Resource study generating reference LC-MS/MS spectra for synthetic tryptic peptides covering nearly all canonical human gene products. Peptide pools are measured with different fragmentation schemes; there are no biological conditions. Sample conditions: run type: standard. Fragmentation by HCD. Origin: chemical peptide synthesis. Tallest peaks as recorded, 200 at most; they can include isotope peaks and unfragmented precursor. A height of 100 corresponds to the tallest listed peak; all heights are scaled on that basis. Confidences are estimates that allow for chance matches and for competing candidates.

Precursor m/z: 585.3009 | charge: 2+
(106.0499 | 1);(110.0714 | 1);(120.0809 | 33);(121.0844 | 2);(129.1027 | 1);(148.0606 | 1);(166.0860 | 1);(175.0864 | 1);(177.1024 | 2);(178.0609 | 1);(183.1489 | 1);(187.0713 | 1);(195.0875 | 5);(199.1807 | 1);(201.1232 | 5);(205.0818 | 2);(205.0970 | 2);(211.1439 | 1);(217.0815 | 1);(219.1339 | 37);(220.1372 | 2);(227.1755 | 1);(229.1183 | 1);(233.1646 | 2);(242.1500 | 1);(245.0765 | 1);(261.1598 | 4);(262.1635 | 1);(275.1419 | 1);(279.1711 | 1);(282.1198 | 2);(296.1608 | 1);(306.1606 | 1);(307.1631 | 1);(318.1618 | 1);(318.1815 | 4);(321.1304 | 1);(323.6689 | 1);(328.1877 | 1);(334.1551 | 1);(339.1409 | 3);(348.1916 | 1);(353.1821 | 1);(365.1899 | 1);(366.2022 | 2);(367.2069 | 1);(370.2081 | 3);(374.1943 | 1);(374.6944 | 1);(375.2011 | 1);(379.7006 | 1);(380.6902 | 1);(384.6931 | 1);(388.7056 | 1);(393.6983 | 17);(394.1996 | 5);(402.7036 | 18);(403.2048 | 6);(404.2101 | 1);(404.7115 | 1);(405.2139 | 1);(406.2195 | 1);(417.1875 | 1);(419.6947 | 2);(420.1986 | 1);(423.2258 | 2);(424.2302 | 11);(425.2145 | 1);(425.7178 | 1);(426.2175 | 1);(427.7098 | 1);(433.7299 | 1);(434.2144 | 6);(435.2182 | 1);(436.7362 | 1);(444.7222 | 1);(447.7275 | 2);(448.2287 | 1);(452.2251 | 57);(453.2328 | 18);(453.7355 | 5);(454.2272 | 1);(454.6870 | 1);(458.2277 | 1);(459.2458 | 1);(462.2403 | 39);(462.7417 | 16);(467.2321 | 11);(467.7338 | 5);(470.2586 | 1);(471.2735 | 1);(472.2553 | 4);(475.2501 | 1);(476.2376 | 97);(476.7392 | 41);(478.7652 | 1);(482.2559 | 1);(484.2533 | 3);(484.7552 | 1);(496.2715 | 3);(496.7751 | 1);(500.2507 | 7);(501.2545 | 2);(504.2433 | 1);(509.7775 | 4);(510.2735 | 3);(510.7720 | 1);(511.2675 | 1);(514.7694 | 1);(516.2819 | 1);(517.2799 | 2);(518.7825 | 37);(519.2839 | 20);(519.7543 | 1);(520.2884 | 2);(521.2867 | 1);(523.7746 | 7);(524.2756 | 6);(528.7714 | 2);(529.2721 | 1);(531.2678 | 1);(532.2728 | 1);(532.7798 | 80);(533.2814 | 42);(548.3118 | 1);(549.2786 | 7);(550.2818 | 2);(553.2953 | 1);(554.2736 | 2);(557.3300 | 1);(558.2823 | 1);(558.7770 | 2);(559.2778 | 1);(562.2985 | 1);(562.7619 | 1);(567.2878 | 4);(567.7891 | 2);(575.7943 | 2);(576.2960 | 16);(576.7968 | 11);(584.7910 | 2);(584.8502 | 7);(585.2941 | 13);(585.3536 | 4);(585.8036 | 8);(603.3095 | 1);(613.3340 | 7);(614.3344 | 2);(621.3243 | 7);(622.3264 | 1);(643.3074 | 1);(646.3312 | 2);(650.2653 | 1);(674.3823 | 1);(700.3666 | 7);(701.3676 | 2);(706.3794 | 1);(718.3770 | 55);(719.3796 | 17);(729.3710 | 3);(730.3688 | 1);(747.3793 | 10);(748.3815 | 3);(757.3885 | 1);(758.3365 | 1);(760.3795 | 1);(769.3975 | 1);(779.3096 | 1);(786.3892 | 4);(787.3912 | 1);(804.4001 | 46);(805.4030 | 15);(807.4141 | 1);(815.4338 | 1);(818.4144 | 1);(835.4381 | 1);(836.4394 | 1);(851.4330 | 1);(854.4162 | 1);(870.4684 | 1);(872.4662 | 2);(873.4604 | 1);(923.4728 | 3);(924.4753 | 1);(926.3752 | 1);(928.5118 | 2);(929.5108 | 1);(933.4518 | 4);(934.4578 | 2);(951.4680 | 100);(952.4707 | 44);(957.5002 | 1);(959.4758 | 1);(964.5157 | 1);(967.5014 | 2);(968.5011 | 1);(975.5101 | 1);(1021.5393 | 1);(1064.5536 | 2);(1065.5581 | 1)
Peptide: GHSGLPPTGFLS (99%)
Mods: none; Chemical formula: C53H80N14O16; Matched intensity: 78%; Cleavages seen: 10 of 11; Observed mass: 1168.587 Da
Interpreted peaks: 106.0499 is y1 +S; 219.1339 is y2 +L; 366.2022 is y3 +F; 423.2258 is y4 +G; 621.3243 is y6 +PT; 718.3770 is y7 +P; 975.5101 is y10 +SGL; 195.0875 is b2 +GH; 282.1198 is b3 +S; 339.1409 is b4 +G; 452.2251 is b5 +L; 549.2786 is b6 +P; 275.1419 is b6++; 646.3312 is b7 +P; 323.6689 is b7++; 747.3793 is b8 +T; 374.1943 is b8++; 804.4001 is b9 +G; 402.7036 is b9++; 951.4680 is b10 +F; 476.2376 is b10++; 1064.5536 is b11 +L; 532.7798 is b11++; 201.1232 is y2-H2O; 348.1916 is y3-H2O; 405.2139 is y4-H2O; 603.3095 is y6-H2O; 700.3666 is y7-H2O; 870.4684 is y9-H2O; 957.5002 is y10-H2O; 321.1304 is b4-H2O; 434.2144 is b5-H2O; 531.2678 is b6-H2O; 729.3710 is b8-H2O; 365.1899 is b8-H2O++; 786.3892 is b9-H2O; 393.6983 is b9-H2O++; 933.4518 is b10-H2O; 467.2321 is b10-H2O++; 523.7746 is b11-H2O++; 424.2302 is a5; 521.2867 is a6; 719.3796 is a8; 923.4728 is a10; 576.2960 is precursor-H2O++; 177.1024 is internal GF-CO; 183.1489 is internal LP-CO; 205.0970 is internal GF; 211.1439 is internal LP; 233.1646 is internal FL-CO; 261.1598 is internal FL; 296.1608 is internal PPT; 318.1815 is internal GFL; 353.1821 is internal PPTG; 500.2507 is internal PPTGF; 516.2819 is internal PTGFL; 613.3340 is internal PPTGFL; 110.0714 is imm(H); 120.0809 is imm(F); 121.0844 is imm(F) M+1; 220.1372 is y2 M+1; 262.1635 is internal FL M+1; 367.2069 is y3 M+1; 374.6944 is b8++ M+1; 394.1996 is b9-H2O++ M+1; 403.2048 is b9++ M+1; 435.2182 is b5-H2O M+1; 453.2328 is b5 M+1; 467.7338 is b10-H2O++ M+1; 476.7392 is b10++ M+1; 501.2545 is internal PPTGF M+1; 524.2756 is b11-H2O++ M+1; 532.2728 is b6-H2O M+1; 533.2814 is b11++ M+1; 550.2818 is b6 M+1; 576.7968 is precursor-H2O++ M+1; 614.3344 is internal PPTGFL M+1; 622.3264 is y6 M+1; 701.3676 is y7-H2O M+1; 730.3688 is b8-H2O M+1; 748.3815 is b8 M+1; 787.3912 is b9-H2O M+1; 805.4030 is b9 M+1; 924.4753 is a10 M+1; 934.4578 is b10-H2O M+1; 952.4707 is b10 M+1; 1065.5581 is b11 M+1